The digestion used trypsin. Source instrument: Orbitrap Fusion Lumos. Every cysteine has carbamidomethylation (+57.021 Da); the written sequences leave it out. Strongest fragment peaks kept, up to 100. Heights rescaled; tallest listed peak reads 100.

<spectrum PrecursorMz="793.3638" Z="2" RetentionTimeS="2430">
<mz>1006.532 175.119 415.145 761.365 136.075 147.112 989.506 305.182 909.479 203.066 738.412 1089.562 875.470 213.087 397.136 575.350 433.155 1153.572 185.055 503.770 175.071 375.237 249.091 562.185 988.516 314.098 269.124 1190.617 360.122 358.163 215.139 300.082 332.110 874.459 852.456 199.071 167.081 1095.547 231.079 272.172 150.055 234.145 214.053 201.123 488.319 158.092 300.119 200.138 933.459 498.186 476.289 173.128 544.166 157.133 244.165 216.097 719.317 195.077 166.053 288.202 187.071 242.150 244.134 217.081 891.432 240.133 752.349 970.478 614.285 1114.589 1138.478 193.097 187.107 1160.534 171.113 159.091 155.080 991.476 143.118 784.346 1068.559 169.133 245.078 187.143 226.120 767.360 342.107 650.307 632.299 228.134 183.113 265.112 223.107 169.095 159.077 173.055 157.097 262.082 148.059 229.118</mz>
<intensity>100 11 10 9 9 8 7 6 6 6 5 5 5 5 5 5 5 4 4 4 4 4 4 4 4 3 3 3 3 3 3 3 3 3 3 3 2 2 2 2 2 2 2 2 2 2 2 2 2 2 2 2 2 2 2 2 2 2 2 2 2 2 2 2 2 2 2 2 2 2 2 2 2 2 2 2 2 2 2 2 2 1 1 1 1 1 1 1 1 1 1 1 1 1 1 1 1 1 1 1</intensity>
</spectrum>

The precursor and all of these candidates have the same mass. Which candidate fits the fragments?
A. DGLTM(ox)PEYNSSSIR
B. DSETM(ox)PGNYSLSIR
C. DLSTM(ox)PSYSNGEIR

It is B, DSETM(ox)PGNYSLSIR. The b and y ions that match come to 4 for A, 14 for B and 3 for C.

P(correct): 99%
Assignments: 175.119 [y1+] | 288.202 [y2+] | 375.237 [y3+] | 488.319 [y4+] | 575.350 [y5+] | 738.412 [y6+] | 852.456 [y7+] | 909.479 [y8+] | 1006.532 [y9+] | 503.770 [y9++] | 1153.572 [y10+] | 203.066 [b2+] | 332.110 [b3+] | 433.155 [b4+] | 158.092 [y1-NH3+] | 988.516 [y9-H2O+] | 989.506 [y9-NH3+] | 1089.562 [y10-CH4SO+] | 1190.617 [y11-CH4SO+] | 185.055 [b2-H2O+] | 314.098 [b3-H2O+] | 415.145 [b4-H2O+] | 562.185 [b5-H2O+] | 175.071 [a2+] | 761.365 [precursor-CH4SO++] | 784.346 [precursor-H2O++] | 155.080 [internal PG] | 173.128 [internal SL-CO] | 183.113 [internal SL-H2O] | 199.071 [internal SE-H2O] | 201.123 [internal SL] | 217.081 [internal SE] | 231.079 [internal TM(ox)-H2O] | 249.091 [internal TM(ox)] | 269.124 [internal PGN] | 136.075 [imm. Y]